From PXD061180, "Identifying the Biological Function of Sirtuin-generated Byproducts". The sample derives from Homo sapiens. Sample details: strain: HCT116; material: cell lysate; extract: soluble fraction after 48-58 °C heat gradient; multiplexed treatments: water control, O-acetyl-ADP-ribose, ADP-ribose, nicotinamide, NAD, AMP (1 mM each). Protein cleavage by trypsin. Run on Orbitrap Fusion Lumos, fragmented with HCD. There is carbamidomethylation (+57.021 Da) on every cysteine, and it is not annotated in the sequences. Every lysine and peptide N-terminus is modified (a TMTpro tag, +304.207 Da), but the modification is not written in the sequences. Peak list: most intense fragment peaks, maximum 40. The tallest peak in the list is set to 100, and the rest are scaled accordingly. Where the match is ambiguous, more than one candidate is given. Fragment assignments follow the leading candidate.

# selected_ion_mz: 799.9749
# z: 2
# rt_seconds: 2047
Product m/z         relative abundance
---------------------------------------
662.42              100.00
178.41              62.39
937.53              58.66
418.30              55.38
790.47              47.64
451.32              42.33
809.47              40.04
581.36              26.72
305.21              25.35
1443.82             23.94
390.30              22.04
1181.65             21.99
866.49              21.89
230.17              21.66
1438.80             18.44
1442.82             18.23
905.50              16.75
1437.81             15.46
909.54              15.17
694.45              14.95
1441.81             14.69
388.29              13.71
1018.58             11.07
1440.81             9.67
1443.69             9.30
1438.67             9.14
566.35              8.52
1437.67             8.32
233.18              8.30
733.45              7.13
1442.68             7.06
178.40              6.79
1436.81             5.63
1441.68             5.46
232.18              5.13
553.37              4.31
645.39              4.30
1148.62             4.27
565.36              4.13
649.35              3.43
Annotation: 451.32 y1, 565.36 y2, 662.42 y3, 733.45 y4, 790.47 y5, 905.50 y6, 1018.58 y7, 1181.65 y8, 418.30 b1, 581.36 b2, 694.45 b3, 809.47 b4, 866.49 b5, 937.53 b6, 1148.62 b8, 645.39 y3-NH3, 390.30 a1, 553.37 a2, 909.54 a6, 305.21 cleaved tag
ID: IYLDGAPNK (99%)
Modifications: only the fixed ones
Formula: C61[13C]14H121N13[15N]4O20
Calculated mass: 1597.9325 Da
Precursor error: +1.7 ppm
Bonds covered: 8 of 8
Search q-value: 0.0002
From protein: Ubiquitin carboxyl-terminal hydrolase 47 (USP47, Q96K76)
Location: 1362-1370
Residues whose order the peaks leave open: none